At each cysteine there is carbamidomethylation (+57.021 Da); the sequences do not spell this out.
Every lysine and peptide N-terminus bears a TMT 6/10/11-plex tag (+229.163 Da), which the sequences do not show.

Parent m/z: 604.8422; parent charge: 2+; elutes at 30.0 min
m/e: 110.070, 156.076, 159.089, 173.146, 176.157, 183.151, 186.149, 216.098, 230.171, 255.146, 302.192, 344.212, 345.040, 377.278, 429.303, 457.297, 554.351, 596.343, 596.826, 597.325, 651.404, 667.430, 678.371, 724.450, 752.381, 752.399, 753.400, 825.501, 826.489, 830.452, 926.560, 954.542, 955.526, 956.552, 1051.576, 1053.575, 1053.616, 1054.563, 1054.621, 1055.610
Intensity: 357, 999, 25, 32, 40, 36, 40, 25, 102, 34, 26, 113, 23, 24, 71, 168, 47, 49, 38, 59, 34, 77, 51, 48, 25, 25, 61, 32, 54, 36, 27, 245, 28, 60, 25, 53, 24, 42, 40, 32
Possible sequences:
#1 NIPLGTEVH (99%)
Calculated monoisotopic mass: 1207.6764 Da
Residues the ladder does not order: none
Peak annotations: 156.076 is y(1); 110.070 is imm(H); 954.542 is b(7); 457.297 is b(2); 344.212 is b(1); 230.171 is cleaved tag; 667.430 is b(4); 429.303 is a(2); 597.325 is internal PLGTEV; 596.343 is prec-NH3++; 724.450 is b(5); 554.351 is b(3); 255.146 is y(2); 825.501 is b(6); 752.399 is y(7); 1053.616 is b(8)

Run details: Digest: trypsin.